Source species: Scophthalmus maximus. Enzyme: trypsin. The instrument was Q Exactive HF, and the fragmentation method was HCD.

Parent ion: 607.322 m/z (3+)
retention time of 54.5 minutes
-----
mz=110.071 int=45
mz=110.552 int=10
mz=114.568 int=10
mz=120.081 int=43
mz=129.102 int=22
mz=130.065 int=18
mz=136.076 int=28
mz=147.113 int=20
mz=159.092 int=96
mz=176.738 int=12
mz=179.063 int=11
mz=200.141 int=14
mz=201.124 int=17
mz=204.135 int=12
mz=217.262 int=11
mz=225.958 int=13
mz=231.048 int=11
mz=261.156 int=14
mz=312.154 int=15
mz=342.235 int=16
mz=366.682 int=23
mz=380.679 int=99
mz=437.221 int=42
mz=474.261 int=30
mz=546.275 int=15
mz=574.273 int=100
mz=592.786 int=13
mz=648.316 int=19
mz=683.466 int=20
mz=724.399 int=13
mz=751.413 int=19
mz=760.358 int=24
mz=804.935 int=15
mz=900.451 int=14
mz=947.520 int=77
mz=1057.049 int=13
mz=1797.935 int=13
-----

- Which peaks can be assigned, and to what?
  y1 +K 147.113
y2 +G 204.135
y3 +G 261.156
y7 751.413
y9 +PV 947.520
y9 2+ 474.261
b4 437.221
b5 +H 574.273
b6 +W 760.358
b6 2+ 380.679
b10 2+ 592.786
y1-H2O 129.102
a5 546.275
int PVD 312.154
immonium H 110.071
immonium Y 136.076
immonium W 159.092

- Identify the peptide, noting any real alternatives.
    HLADHWLPVDVYIGGK - 99%

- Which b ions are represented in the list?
  b4, b5, b6 and b10.